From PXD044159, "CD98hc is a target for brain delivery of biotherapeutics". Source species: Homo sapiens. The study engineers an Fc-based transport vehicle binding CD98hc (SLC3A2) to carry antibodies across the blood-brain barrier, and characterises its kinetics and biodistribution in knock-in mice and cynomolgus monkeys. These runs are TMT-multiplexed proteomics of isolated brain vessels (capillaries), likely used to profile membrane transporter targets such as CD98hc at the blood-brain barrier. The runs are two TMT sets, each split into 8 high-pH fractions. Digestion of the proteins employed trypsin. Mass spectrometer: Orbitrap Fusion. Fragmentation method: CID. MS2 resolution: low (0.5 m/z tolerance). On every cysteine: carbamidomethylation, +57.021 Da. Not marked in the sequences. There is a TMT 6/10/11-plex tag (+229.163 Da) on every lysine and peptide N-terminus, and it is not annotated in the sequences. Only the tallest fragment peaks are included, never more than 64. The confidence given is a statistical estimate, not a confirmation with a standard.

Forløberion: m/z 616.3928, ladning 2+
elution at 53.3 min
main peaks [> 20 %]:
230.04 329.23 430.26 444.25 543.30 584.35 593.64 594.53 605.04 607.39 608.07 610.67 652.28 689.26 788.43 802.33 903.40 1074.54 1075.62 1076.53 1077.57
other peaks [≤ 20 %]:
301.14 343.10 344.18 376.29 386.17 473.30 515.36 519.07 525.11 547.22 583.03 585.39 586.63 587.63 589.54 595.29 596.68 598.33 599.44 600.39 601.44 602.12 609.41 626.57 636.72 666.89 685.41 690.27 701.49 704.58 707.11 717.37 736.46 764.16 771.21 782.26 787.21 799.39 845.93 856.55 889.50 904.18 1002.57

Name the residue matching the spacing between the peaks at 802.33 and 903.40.
The match is threonine (T): gap 101.07, residue mass 101.05.

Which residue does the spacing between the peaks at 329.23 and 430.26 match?
Spacing 101.03 -> threonine (T), residue mass 101.05.

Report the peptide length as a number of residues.
Peptide length = 8 residues.

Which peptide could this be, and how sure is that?
VTLAANGK
Confidence: 99%

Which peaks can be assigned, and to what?
301.14 [a1], 329.23 [b1], 376.29 [y1], 430.26 [b2], 515.36 [a3], 543.30 [b3], 547.22 [y3], 607.39 [prec-H2O++], 685.41 [b5], 689.26 [y5], 690.27 [y5 isotope], 799.39 [b6], 802.33 [y6], 856.55 [b7], 903.40 [y7]

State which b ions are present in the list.
b1, b2, b3, b5, b6 and b7.

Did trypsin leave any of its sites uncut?
None were missed.